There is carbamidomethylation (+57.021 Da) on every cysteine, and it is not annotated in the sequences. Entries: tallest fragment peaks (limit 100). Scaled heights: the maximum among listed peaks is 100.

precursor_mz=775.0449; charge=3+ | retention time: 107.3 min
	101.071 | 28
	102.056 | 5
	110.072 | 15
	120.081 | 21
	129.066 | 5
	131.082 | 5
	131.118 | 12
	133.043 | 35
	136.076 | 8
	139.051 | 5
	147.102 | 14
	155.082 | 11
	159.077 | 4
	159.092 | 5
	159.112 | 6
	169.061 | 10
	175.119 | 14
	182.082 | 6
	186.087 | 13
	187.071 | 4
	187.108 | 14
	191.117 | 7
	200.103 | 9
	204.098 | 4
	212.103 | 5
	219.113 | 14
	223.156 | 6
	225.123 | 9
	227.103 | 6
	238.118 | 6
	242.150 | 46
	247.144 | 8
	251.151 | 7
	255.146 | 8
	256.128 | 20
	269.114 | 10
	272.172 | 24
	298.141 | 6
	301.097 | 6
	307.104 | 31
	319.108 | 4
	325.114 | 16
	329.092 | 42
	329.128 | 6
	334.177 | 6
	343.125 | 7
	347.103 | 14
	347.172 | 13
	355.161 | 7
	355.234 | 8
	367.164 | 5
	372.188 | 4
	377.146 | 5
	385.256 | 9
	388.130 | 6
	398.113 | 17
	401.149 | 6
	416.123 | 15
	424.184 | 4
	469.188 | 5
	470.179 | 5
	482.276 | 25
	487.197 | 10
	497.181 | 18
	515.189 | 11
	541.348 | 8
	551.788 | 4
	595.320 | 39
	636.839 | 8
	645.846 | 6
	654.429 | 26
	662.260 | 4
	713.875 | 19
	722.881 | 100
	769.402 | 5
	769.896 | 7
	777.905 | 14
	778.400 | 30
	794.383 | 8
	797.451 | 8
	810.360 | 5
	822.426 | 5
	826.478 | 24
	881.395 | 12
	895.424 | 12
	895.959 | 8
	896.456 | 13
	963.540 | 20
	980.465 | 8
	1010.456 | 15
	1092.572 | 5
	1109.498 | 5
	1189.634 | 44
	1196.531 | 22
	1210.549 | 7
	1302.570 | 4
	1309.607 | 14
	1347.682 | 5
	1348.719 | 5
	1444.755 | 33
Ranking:
1. EGCSVFAQPGTPEHGDLGVIPR [99%]
PTMs: only the fixed ones
Monoisotopic mass: 2322.1063 Da
Share of listed intensity explained: 63%
Bonds covered: 15 of 21
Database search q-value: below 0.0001
From protein: Kinesin motor domain-containing protein (CHLRE_12g546100v5, A0A2K3D6I6)
Residues: 100-121
Protein's organism: Chlamydomonas reinhardtii
Order not shown by the fragments: E1-G2, S4-V5, A7-Q8, P9-G10, G15-D16, G18-V19
Annotation:
Imm-Q	101.071
a1+	102.056
Imm-H	110.072
Imm-F	120.081
Imm-C(cam)	133.043
int. PG	155.082
a2+	159.077
int. SV-CO	159.112
b2-H2O+	169.061
y1+	175.119
b2+	187.071
int. SV	187.108
int. FA-CO	191.117
int. AQ	200.103
int. FA	219.113
int. PE	227.103
int. PGT-H2O	238.118
int. VF	247.144
y2-NH3+	255.146
int. PGT	256.128
y2+	272.172
a3+	319.108
b3-H2O+	329.092
int. SVF	334.177
b3+	347.103
int. FAQ	347.172
y3+	385.256
b4-H2O+	416.123
y9++	482.276
b5-H2O+	515.189
y5+	541.348
y11++	595.320
y12-H2O++	636.839
y12++	645.846
y6+	654.429
b6-H2O+	662.260
y14-H2O++	713.875
y14++	722.881
y15-H2O++	777.905
y15-NH3++	778.400
y16++	822.426
y8+	826.478
y17++	895.959
y17++ isotope	896.456
y9+	963.540
y10+	1092.572
y11+	1189.634
y14+	1444.755
Probable co-eluting peptide: LQIWDTAGQESFR (2+), giving b2+ 242.150, b3+ 355.234, y7+ 794.383, y8+ 895.424, y9+ 1010.456, y10+ 1196.531

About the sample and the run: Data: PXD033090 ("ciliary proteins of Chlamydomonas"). Taxon: Chlamydomonas reinhardtii. Sample details: strain: 21gr (CC-1690, mt+); genotype: wild type; material: cilia. The protease here was trypsin. The peptide ions were fragmented by HCD; the mass spectrometer was Q Exactive HF.